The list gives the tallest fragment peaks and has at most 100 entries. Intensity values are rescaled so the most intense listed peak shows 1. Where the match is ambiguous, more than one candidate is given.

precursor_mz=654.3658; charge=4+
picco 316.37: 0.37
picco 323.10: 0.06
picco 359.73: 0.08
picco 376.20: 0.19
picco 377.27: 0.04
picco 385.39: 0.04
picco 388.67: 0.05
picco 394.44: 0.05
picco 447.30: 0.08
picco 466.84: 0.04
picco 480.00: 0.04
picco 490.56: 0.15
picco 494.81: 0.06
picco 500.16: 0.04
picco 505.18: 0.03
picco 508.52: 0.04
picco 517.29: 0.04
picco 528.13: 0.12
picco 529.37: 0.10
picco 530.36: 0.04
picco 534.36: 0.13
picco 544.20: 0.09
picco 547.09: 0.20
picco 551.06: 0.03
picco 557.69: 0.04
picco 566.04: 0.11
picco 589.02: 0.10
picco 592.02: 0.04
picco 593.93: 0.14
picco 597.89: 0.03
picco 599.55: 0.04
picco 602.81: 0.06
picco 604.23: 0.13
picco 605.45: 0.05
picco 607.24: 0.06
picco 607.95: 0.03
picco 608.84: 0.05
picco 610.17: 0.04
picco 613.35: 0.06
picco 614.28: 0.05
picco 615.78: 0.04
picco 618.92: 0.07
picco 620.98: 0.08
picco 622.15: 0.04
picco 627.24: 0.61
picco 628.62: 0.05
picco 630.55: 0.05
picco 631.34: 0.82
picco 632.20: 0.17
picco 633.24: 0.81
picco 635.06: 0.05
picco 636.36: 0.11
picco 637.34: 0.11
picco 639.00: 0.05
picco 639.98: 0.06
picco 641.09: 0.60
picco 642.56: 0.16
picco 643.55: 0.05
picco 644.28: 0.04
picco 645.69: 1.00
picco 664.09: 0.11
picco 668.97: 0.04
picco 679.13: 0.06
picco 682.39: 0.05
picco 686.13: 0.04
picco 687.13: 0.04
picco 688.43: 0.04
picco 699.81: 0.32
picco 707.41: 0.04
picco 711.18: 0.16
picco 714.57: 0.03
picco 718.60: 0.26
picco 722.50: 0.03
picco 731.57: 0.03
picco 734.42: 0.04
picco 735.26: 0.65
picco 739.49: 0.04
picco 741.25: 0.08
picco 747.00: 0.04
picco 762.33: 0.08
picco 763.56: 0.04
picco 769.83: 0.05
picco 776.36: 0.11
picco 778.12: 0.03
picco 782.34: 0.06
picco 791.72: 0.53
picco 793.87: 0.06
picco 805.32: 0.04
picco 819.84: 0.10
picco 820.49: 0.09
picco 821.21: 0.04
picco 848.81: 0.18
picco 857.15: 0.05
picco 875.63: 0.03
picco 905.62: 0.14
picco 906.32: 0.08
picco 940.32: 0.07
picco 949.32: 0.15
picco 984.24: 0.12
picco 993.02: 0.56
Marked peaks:
631.34  y4
735.26  b11++
993.02  b17++
791.72  b12++
316.37  y4++
699.81  b10++
718.60  y5
376.20  y1
848.81  b14++
632.20  y4 13C
949.32  b16++
905.62  b15++
534.36  y3
664.09  b9++
819.84  b13++
447.30  y2
377.27  y1 13C
Matches: {"(+229.16)-MRYVASYLLAALGGNSSPSAK(+229.16)": 0.99}
Modifications: a TMT 6/10/11-plex tag on the N-terminus and a TMT 6/10/11-plex tag on K21
Chemical formula: C111[13C]8H194N28[15N]2O33S
Monoisotopic mass: 2613.4354 Da
Mass error: -0.5 ppm
Bond coverage: 12 of 20
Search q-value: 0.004
From protein: Large ribosomal subunit protein P2 (RPLP2, P05387)
Protein positions: 1-21
Species: Homo sapiens
Residues whose order the peaks leave open: M1-L9

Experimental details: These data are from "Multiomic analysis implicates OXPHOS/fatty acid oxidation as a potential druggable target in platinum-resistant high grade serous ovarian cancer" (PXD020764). Source organism: Homo sapiens. Cleaved with trypsin. These are CID spectra acquired on Orbitrap Fusion. MS2 resolution: low (0.5 m/z tolerance).